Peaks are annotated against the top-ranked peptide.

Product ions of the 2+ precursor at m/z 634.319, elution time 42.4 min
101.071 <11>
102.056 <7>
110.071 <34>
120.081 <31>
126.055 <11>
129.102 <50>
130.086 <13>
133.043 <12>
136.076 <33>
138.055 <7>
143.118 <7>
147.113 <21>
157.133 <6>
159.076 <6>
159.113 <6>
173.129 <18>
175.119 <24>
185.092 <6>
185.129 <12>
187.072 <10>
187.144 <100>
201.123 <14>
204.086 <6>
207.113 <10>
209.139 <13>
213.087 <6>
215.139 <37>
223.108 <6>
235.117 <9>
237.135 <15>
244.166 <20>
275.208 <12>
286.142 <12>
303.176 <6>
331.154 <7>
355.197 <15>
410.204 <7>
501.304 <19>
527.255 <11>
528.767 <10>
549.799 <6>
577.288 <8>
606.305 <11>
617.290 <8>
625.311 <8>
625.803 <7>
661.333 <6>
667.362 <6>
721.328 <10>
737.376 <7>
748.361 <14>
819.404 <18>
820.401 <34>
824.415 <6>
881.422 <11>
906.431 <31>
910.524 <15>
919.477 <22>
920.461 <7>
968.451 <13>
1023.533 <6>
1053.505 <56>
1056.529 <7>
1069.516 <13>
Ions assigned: imm E 102.056, imm F 120.081, y(1)-H2O 129.102, y(1)-NH3 130.086, imm C(cam) 133.043, y(1) 147.113, a(2) 187.144, b(2) 215.139, y(2) 275.208, internal PEK 355.197, y(7)(2+) 410.204, y(4) 501.304, y(9)(2+) 527.255, precursor-H2O(2+) 625.311, precursor-NH3(2+) 625.803, y(5) 661.333, y(6) 748.361, y(7) 819.404, y(8) 906.431, y(9) 1053.505
Top hit: TIFSASC[Carbamidomethyl]PEKK, high, 99%
Modified residues: carbamidomethylation on C7
Formula: C55H90N14O18S
Cleavages seen: 8 of 10
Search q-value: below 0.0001
Neutral mass: 1266.623 Da
Order taken from the database: T1-I2, P8-E9

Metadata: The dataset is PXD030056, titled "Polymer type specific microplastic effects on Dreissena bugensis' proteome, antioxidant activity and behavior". The sample was prepared from Dreissena rostriformis bugensis. The sample: material: digestive gland. Proteins were digested with trypsin. Measurements were performed with Q Exactive HF-X as the instrument.